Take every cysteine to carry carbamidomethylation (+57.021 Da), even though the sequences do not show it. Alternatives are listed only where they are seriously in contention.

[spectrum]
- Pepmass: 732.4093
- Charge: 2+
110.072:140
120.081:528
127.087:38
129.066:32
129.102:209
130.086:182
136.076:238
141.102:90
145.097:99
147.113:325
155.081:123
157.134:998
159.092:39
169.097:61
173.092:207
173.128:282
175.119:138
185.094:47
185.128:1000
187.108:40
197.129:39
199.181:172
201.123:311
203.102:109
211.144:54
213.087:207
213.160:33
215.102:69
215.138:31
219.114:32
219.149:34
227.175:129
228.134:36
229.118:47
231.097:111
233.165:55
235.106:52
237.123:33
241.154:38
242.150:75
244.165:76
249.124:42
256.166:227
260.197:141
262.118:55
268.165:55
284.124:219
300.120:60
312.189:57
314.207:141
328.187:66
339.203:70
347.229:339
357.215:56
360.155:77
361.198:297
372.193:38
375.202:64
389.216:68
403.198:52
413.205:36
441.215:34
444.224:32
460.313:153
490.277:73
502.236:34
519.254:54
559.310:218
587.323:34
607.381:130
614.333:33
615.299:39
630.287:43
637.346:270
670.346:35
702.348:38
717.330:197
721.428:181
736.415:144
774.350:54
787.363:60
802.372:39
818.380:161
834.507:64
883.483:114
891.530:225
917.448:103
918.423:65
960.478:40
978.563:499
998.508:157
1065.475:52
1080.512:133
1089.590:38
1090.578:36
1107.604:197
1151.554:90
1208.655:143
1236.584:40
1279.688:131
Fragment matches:
147.113: y1
260.197: y2
347.229: y3
460.313: y4
607.381: y5
721.428: y6
834.507: y7
891.530: y8
978.563: y9
1107.604: y10
1208.655: y11
1279.688: y12
185.128: b2
256.166: b3
357.215: b4
129.102: y1-H2O
130.086: y1-NH3
1089.590: y10-H2O
1090.578: y10-NH3
339.203: b4-H2O
157.134: a2
145.097: internal AT-CO
155.081: internal AT-H2O
173.092: internal AT
173.128: internal LS-CO
201.123: internal LS
203.102: internal TE-CO
213.087: internal TE-H2O
228.134: internal LN
231.097: internal TE
262.118: internal NF
314.207: internal LSI
375.202: internal LNF
120.081: imm(F)
Assignment: ALATESGLNFLSIK
Conf.: secure, 99%
Close rivals: none
PTMs: none
Mass error: +0.6 ppm
Share of listed intensity explained: 59%
Cleavages seen: 12 of 13
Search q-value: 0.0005
Neutral mass: 1462.804 Da
Residues the ladder does not order: A1-L2

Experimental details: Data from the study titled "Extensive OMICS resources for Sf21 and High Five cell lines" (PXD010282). The study covers Spodoptera frugiperda and Trichoplusia ni. Sample details: strain: Sf21; material: cells; extract: tryptic peptides, high pH reversed-phase prefractionated; method: MaxQuant Andromeda peak list, HCD FTMS. Proteins were cut into peptides with trypsin. Processing: isotope clusters collapsed and converted to charge 1; other peaks left as measured.